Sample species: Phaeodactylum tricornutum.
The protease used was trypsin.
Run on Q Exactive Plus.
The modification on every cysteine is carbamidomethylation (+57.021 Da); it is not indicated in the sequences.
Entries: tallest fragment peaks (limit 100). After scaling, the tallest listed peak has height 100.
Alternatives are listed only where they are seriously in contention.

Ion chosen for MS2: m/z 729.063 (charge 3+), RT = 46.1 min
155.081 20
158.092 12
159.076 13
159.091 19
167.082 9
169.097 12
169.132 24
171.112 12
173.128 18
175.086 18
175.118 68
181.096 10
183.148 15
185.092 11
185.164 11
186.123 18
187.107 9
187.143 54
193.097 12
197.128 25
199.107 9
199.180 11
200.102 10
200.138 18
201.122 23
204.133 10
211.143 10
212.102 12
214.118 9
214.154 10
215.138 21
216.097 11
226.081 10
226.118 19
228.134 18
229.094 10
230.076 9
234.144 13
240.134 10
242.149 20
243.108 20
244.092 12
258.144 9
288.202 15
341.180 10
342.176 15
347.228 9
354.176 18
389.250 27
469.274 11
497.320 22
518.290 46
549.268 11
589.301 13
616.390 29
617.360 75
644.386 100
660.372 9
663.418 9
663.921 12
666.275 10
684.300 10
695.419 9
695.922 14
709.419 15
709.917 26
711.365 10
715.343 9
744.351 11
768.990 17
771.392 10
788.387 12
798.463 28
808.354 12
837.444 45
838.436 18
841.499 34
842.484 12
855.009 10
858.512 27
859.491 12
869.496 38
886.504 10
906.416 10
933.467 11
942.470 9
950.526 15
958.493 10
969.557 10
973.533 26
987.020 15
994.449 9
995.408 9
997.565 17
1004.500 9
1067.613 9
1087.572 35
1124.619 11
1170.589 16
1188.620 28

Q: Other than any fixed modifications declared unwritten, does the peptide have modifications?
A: No, nothing to report.

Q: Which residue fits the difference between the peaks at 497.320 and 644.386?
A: Observed 147.066, residue mass 147.068, matched to phenylalanine (F).

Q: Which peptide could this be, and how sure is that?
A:
1) IRQVFPGAQTNDQLVETIR (0.99)

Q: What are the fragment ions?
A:
- b5, 644.386
- y5, 617.360
- y1, 175.118
- y4, 518.290
- b8, 869.496
- y9, 1087.572
- a8, 841.499
- a5, 616.390
- b7, 798.463
- y10, 1188.620
- y3, 389.250
- y7, 858.512
- y8, 973.533
- b4, 497.320
- internal PGA, 226.118
- y3-H2O++, 186.123
- internal PGAQ, 354.176
- b9, 997.565
- y2, 288.202
- y1-NH3, 158.092
- a9, 969.557
- y14++, 771.392
- y17++, 958.493
Probably co-isolated: NQSKDGYDSIQIGYGNVLSK (3+), giving y2 234.144, b2 243.108, y3 347.228, y8 837.444, y9 950.526, b9 995.408